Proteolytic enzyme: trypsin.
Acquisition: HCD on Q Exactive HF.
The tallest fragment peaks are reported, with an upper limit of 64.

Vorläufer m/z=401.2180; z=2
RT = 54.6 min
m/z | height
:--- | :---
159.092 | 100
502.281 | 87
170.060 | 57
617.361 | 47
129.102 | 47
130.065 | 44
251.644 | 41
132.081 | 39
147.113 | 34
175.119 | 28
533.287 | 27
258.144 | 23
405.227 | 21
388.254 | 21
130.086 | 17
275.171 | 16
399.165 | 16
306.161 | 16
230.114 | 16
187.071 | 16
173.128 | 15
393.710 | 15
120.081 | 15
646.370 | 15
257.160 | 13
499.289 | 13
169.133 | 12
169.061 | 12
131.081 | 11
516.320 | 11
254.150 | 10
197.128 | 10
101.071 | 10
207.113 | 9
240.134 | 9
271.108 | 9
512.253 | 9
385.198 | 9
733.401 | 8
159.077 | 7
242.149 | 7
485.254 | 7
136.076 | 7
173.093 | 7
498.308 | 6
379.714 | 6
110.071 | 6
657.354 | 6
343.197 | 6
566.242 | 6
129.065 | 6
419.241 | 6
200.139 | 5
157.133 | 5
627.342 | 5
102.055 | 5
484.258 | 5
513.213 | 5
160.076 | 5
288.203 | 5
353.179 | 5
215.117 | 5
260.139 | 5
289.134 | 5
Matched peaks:
* 175.12 = y1
* 306.16 = y2
* 405.23 = y3
* 502.28 = y4
* 251.64 = y4 2+
* 187.07 = b2
* 289.13 = y2-NH3
* 485.25 = y4-NH3
* 169.06 = b2-H2O
* 102.06 = a1
* 159.08 = a2
Sequence: EGIPVMR (moderate, 80%)